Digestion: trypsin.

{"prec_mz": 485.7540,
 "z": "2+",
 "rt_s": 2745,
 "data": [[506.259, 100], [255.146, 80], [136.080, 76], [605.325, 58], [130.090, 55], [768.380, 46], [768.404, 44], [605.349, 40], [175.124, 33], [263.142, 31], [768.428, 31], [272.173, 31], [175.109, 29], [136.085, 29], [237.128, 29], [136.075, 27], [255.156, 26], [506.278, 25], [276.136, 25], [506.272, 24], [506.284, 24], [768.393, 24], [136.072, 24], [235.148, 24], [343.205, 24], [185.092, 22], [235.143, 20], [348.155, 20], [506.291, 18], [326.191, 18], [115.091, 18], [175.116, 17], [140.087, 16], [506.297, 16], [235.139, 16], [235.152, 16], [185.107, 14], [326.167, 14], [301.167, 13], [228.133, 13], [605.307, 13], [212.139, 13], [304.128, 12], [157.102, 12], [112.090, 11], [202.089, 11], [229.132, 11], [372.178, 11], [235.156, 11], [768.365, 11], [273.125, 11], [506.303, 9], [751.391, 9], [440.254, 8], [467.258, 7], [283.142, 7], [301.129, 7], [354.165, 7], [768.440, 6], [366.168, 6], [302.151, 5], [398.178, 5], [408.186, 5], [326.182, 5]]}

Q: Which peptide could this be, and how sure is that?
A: TTYVYAPR - confident, 99%

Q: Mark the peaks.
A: y1 at 175.12; y2 at 272.17; y3 at 343.21; y4 at 506.27; y5 at 605.35; y6 at 768.40; b3 at 366.17; y2-NH3 at 255.15; y3-NH3 at 326.18; y6-NH3 at 751.39; b2-H2O at 185.09; b3-H2O at 348.16; a2 at 175.11; imm. Y at 136.08

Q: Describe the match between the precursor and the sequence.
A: Calculated m/z 485.7533 implies an error of +1.5 ppm.